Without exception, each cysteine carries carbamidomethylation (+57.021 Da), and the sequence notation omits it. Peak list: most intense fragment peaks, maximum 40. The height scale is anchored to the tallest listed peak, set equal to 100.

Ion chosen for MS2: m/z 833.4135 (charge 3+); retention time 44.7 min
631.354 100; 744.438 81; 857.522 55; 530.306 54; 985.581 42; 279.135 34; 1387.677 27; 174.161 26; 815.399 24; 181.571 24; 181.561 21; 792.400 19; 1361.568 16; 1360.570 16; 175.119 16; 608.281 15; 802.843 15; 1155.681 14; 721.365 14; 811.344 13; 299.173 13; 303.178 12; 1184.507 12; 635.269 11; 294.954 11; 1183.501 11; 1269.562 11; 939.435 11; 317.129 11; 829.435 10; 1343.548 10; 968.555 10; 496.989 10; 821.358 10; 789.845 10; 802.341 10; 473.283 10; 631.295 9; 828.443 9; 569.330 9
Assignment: AIHNGDIAM[+15.9949]EDCK[+42.0106]QLITGK[+42.0106]QR
Posterior probability: 0.90
Other contenders: none
Chemical formula: C103H172N32O36S2
Monoisotopic mass: 2497.2053 Da
Share of listed intensity explained: 61%
Bond coverage: 14 of 20
Protein match: (R,R)-butanediol dehydrogenase (BDH1, P39714)
Protein's organism: Saccharomyces cerevisiae
Neutral mass: 2497.219 Da
Stretches of unproven order: A1-D6, E10-D11
Fragment annotation: 175.119: y1; 299.173: int(K[+42.0106]Q); 303.178: y2; 473.283: y3; 530.306: y4; 608.281: b6; 631.354: y5; 721.365: b7; 744.438: y6; 792.400: b8; 821.358: b14++; 857.522: y7; 939.435: b9; 968.555: y8-NH3; 985.581: y8; 1155.681: y9; 1183.501: b11; 1184.507: b11 M+1; 1343.548: b12

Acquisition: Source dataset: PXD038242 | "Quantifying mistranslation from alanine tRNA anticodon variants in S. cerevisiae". This one is from Saccharomyces cerevisiae. The sample: material: cells; medium: medium lacking leucine and uracil. The sample was digested using trypsin. MS/MS on Orbitrap Eclipse, fragmentation by HCD.